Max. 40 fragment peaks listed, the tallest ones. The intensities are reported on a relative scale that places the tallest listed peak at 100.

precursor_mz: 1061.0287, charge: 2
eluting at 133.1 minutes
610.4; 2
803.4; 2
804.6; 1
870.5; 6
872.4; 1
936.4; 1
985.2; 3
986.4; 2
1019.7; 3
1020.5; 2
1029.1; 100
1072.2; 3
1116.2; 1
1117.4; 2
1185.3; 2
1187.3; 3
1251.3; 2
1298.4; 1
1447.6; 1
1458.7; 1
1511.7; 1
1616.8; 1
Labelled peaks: 610.4 y3 +SFK(+229.16), 870.5 y5 +ME, 985.2 y6 +D, 936.4 b6, 1251.3 b9 +LSD, 986.4 y6 iso1
Candidate: (+229.16)-M(+15.99)QSAC(+57.02)LLSDMESFK(+229.16) 90%
PTMs: a TMT 6/10/11-plex tag on the N-terminus, oxidation on M1, carbamidomethylation on C5 and a TMT 6/10/11-plex tag on K14 | Chemical formula: C84[13C]8H151N19[15N]2O29S3 | Calculated mass: 2120.0358 Da | Mass error: +3.3 ppm | Share of listed intensity explained: 11% | Bonds covered: 4 of 13 | Source protein: Rab3 GTPase-activating protein catalytic subunit (RAB3GAP1, Q15042) | Location: 674-687 | Precursor neutral mass: 2120.043 Da | Residues the ladder does not order: M1-L6, L7-S8, M10-E11, S12-K14

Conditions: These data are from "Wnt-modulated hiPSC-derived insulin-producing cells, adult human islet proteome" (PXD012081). Source organism: Homo sapiens. Sample conditions: run type: fraction series; material: hiPSC-derived pancreatic endocrine cells and adult pancreatic islets (mixed in TMT pool); extract: basic pH reversed-phase peptide fraction. Digestion was done with trypsin. Peptides were fragmented with CID and the spectra were recorded on Orbitrap Fusion. Fragment tolerance: 0.5 m/z.